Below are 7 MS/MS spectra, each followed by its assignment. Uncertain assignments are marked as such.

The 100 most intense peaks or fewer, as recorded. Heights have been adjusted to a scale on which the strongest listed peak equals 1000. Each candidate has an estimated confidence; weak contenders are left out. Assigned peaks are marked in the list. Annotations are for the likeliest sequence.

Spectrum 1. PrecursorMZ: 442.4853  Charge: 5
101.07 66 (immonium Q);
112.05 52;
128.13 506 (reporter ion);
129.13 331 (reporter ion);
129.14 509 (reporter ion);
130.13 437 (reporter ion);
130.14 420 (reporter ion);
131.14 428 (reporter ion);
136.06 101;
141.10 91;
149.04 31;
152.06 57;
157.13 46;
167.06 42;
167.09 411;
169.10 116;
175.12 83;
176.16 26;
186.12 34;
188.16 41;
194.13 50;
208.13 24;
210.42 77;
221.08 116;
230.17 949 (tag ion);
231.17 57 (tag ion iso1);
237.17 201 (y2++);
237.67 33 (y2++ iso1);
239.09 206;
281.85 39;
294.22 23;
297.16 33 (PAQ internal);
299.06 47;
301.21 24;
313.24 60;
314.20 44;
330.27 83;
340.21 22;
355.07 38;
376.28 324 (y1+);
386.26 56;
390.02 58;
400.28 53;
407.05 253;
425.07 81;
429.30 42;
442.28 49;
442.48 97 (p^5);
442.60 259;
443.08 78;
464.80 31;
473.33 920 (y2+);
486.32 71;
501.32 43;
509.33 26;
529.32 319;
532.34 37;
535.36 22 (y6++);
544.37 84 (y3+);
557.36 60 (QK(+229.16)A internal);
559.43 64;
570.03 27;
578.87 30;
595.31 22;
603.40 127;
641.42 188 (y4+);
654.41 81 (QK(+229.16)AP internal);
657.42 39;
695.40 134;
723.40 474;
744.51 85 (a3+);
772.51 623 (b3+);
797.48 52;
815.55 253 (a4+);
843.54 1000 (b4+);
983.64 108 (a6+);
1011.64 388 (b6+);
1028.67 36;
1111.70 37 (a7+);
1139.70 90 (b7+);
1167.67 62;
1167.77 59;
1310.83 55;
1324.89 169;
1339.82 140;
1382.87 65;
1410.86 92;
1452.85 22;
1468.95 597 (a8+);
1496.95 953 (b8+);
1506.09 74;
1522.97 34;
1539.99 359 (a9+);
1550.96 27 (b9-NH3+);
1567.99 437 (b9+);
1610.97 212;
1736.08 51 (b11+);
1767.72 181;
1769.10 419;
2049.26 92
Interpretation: (+229.16)-GQK(+229.16)APAQK(+229.16)APAPK(+229.16)
Chance of being right: 99%
Observed mass: 2207.390 Da; Order not shown by the fragments: G1-K3, P5-A6

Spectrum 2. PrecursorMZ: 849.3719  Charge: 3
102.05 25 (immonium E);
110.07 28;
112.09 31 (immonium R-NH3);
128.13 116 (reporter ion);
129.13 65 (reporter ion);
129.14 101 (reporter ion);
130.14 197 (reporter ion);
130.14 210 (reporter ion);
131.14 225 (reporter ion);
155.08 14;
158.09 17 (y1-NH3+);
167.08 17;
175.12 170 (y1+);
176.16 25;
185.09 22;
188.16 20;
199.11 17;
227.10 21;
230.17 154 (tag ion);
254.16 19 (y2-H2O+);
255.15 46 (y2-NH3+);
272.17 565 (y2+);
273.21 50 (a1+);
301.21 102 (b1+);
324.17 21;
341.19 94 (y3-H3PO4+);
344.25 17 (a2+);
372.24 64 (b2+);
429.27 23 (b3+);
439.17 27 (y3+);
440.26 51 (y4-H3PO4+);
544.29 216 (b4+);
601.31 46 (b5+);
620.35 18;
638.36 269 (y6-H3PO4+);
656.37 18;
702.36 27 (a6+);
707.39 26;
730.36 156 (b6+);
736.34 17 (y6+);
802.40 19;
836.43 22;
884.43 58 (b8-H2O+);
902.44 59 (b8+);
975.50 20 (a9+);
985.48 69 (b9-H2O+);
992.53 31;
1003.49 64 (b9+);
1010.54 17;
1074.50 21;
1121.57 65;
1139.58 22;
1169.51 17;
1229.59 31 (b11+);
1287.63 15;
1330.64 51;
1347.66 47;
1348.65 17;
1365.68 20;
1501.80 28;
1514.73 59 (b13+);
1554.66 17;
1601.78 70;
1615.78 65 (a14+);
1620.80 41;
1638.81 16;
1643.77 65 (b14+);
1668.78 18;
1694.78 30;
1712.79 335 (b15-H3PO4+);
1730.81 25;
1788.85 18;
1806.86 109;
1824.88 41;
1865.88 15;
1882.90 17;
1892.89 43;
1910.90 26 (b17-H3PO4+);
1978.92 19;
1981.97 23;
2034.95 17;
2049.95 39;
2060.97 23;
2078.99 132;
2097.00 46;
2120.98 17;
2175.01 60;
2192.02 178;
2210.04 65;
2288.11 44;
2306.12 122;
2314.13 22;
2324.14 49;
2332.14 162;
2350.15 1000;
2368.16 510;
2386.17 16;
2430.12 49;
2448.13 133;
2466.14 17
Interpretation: (+229.16)-AAGDGEATTPEERES(+79.97)PTVS(+79.97)PR
Chance of being right: 98%
Observed mass: 2545.094 Da; Order not shown by the fragments: A7-T8, P10-E11, E12-R13, P16-V18

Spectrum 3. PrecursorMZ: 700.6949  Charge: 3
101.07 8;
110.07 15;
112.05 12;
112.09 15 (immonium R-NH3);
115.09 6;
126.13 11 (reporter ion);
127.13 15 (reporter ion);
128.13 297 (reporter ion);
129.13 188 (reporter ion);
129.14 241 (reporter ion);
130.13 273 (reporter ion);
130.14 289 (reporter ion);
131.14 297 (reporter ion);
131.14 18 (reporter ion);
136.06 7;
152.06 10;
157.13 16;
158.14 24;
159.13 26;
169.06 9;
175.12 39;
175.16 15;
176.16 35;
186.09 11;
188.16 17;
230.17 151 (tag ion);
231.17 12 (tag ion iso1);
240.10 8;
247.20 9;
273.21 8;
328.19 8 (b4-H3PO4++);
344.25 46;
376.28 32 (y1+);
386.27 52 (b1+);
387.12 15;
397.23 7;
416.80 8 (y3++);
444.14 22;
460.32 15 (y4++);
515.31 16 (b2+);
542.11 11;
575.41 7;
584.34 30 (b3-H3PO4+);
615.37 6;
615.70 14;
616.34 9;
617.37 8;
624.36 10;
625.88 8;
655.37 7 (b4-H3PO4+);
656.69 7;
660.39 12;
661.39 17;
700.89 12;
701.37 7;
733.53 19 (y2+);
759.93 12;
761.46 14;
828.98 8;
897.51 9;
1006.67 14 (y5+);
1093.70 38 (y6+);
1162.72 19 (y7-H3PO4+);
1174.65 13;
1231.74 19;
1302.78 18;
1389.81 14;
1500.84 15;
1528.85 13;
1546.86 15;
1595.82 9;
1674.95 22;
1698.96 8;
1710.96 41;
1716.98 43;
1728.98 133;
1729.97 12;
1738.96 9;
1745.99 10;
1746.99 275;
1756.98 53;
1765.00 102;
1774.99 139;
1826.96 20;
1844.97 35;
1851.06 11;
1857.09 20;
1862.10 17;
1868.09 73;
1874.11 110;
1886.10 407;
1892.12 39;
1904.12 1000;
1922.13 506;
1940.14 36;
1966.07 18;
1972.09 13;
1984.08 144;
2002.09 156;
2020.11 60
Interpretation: (+229.16)-RES(+79.97)ASS(+79.97)SSSVK(+229.16)K(+229.16)
Chance of being right: 40%
Close rivals: (+229.16)-RES(+79.97)AS(+79.97)SSSSVK(+229.16)K(+229.16) 25%; (+229.16)-RESAS(+79.97)S(+79.97)SSSVK(+229.16)K(+229.16) 20%
The peaks do not settle the modification site.
Observed mass: 2099.063 Da

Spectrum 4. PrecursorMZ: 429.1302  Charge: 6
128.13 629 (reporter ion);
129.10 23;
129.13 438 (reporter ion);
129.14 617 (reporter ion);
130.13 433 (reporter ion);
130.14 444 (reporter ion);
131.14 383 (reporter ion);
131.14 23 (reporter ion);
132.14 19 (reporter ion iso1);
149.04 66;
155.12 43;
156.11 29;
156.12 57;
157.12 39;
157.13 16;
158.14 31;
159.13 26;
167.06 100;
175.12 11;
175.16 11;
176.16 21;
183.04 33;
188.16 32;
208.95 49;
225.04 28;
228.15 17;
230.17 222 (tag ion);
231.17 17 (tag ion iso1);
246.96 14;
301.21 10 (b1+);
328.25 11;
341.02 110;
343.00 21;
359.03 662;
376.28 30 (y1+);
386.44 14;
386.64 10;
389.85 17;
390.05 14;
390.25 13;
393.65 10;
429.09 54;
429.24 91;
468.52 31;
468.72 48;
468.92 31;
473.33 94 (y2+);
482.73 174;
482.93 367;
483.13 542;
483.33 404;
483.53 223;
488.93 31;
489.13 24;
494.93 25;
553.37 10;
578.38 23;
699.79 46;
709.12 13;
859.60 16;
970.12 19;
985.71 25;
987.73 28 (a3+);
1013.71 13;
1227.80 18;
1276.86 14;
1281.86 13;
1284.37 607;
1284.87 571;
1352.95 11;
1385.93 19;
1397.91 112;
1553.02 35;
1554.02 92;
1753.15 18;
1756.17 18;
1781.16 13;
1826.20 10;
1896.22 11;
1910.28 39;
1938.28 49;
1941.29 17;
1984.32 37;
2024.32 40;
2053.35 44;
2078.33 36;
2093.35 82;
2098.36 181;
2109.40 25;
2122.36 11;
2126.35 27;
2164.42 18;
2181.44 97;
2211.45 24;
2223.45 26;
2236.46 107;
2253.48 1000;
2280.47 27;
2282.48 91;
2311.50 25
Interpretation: (+229.16)-AK(+229.16)K(+229.16)PAGAAK(+229.16)K(+229.16)PK(+229.16)
Chance of being right: 60%
Observed mass: 2568.738 Da

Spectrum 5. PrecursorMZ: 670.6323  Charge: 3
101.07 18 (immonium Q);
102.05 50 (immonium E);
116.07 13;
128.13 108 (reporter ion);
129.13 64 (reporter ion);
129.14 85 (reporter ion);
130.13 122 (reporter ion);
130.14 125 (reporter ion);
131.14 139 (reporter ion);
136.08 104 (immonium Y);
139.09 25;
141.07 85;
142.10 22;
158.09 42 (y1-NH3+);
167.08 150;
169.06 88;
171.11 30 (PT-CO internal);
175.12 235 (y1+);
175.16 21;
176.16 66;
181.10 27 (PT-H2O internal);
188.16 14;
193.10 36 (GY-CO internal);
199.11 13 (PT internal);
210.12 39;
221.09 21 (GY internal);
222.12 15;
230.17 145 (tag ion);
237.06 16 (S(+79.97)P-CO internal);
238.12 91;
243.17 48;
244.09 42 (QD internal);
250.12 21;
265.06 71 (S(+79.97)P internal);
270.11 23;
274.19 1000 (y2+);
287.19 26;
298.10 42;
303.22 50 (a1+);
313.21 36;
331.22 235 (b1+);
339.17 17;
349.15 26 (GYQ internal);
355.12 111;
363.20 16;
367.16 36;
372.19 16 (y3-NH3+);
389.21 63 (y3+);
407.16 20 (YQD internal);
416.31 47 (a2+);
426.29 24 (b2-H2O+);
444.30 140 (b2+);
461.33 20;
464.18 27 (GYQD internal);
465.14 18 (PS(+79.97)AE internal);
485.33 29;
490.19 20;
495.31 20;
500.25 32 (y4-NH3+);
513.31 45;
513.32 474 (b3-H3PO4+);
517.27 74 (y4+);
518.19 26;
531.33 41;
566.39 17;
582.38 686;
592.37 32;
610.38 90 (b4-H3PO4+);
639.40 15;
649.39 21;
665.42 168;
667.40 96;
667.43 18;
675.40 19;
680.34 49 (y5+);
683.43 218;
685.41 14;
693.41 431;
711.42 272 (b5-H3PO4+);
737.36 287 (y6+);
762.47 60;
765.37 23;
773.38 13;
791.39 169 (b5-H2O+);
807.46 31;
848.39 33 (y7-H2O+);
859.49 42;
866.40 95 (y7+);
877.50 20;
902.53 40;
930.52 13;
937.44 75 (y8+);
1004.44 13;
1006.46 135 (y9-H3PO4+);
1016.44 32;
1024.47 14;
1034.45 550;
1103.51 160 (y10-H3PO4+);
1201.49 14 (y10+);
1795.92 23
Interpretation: (+229.16)-TLS(+79.97)PTPS(+79.97)AEGYQDVR
Chance of being right: 70%
Close rivals: (+229.16)-TLSPT(+79.97)PS(+79.97)AEGYQDVR 30%
The peaks do not settle the modification site.
Observed mass: 2008.875 Da

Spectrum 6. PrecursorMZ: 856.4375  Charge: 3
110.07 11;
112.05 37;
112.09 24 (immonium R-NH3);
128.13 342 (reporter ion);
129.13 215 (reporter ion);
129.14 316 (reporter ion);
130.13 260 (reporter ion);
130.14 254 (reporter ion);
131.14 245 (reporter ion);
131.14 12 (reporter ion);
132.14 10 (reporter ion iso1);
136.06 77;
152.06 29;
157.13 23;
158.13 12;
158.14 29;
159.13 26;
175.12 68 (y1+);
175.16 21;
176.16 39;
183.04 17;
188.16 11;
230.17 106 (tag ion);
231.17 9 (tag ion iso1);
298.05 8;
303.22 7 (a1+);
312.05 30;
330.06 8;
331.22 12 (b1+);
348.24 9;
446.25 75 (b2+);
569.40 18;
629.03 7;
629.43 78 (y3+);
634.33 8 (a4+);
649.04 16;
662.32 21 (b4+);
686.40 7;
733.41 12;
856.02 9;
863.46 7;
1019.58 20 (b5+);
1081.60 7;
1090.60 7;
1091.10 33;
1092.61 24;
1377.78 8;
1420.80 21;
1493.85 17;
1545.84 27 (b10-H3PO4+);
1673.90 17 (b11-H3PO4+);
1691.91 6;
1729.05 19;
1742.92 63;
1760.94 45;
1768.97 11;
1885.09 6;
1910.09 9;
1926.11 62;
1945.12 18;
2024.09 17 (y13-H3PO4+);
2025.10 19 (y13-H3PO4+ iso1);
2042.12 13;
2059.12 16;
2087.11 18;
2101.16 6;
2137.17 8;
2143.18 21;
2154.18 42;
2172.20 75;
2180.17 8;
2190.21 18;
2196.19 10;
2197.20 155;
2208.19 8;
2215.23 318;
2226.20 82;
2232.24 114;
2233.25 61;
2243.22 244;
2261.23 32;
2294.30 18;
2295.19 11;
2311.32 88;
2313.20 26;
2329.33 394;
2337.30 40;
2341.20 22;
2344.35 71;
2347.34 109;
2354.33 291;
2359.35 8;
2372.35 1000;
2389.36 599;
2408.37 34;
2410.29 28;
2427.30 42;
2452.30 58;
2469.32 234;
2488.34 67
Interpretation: (+229.16)-TDSEK(+229.16)PFRGS(+79.97)QS(+79.97)PK(+229.16)R
Chance of being right: 90%
Observed mass: 2566.291 Da; Order not shown by the fragments: S3-E4, P6-S12, P13-K14

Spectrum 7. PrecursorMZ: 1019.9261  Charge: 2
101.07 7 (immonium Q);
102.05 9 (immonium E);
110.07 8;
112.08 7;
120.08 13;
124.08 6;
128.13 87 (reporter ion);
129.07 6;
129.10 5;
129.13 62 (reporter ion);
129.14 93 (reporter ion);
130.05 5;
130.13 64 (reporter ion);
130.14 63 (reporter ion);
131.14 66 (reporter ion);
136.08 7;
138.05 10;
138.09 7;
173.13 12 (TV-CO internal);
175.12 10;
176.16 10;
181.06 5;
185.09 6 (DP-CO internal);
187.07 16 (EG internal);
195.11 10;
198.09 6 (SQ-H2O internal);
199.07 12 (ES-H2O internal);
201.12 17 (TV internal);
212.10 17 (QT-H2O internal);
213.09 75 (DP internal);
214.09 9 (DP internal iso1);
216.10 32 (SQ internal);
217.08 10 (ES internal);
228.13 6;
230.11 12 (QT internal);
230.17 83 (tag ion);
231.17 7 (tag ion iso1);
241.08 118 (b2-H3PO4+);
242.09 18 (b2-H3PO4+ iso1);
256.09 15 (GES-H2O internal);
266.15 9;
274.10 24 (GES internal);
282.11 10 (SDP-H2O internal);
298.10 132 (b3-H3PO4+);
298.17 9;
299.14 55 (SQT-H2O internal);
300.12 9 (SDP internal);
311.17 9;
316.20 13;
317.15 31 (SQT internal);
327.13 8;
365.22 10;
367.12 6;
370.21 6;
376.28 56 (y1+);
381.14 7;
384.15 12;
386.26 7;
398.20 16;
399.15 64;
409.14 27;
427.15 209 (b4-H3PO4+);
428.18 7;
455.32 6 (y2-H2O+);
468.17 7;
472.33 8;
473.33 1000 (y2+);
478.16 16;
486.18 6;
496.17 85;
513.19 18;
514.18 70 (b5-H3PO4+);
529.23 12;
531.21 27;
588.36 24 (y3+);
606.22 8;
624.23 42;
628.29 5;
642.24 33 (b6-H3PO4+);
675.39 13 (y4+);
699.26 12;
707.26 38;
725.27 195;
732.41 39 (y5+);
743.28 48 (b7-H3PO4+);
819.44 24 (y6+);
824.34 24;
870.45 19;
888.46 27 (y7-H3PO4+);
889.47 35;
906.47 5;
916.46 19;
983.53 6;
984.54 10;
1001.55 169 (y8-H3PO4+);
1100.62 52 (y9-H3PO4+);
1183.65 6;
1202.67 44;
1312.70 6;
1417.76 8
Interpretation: (+42.01)-S(+79.97)EGESQTVLS(+79.97)SGSDPK(+229.16)
Chance of being right: 95%
Observed mass: 2037.838 Da; Order not shown by the fragments: S1-S10

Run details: Taxonomy: Homo sapiens. Sorted SFTPCtdTomato+ iAEC2s on day 113; guanidinium lysis, trypsin digestion, TMT-11plex labelling, high-pH reverse-phase fractionation into 12 fractions, Fe-NTA phosphopeptide enrichment; nanoLC-MS/MS on Q Exactive HF-X with HCD. For digestion, trypsin was used. Acquired on Q Exactive HF-X. Processing: isotope clusters collapsed and converted to charge 1; other peaks left as measured.